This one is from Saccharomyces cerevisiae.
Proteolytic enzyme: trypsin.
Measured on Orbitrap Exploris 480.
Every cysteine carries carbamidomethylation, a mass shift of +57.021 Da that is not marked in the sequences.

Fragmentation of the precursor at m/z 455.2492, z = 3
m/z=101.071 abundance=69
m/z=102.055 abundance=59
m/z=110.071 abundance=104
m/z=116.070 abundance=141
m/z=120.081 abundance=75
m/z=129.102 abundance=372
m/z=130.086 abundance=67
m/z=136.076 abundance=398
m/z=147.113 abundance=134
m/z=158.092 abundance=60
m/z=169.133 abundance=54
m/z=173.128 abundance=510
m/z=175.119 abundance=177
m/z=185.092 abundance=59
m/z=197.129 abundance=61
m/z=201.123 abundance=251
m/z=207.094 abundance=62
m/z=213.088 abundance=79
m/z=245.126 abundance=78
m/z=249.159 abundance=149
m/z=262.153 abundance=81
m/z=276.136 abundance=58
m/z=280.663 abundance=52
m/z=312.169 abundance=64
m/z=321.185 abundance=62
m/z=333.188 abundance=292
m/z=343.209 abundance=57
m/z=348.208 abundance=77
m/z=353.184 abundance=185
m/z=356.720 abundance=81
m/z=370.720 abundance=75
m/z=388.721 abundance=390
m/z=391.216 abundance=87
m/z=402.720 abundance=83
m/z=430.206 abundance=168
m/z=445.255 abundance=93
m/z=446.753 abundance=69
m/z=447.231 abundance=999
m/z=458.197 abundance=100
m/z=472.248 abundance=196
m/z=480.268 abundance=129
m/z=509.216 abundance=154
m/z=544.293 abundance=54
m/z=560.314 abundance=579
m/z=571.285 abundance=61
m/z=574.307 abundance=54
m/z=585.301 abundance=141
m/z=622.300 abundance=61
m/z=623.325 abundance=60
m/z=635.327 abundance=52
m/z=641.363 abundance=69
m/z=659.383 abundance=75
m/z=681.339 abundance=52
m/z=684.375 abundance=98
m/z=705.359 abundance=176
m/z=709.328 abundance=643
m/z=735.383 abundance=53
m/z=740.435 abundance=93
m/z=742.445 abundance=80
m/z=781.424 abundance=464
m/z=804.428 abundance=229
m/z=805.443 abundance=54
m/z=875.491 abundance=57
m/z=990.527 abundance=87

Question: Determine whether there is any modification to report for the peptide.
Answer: Yes. Mods: oxidation on M1.

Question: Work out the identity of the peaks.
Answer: 175.119 is y1, 262.153 is y2, 333.188 is y3, 447.231 is y4, 560.314 is y5, 280.663 is y5++, 659.383 is y6, 276.136 is b2, 705.359 is b6, 353.184 is b6++, 804.428 is b7, 402.720 is b7++, 158.092 is y1-NH3, 245.126 is y2-NH3, 430.206 is y4-NH3, 472.248 is y9-NH3++, 641.363 is b6-CH4SO, 740.435 is b7-CH4SO

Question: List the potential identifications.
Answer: M[Oxidation]KKVSDVLNASR (confident)

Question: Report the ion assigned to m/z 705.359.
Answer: That peak, m/z 705.359, is b6: the first 6 residues (MKKVSD), charge 1+.

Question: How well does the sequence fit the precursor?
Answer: Expected m/z 455.2503; deviation -2.3 ppm.

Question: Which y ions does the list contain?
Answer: y1, y2, y3, y4, y5 and y6.

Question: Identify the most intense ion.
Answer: m/z 447.231: y4, the last 4 residues (NASR), charge 1+.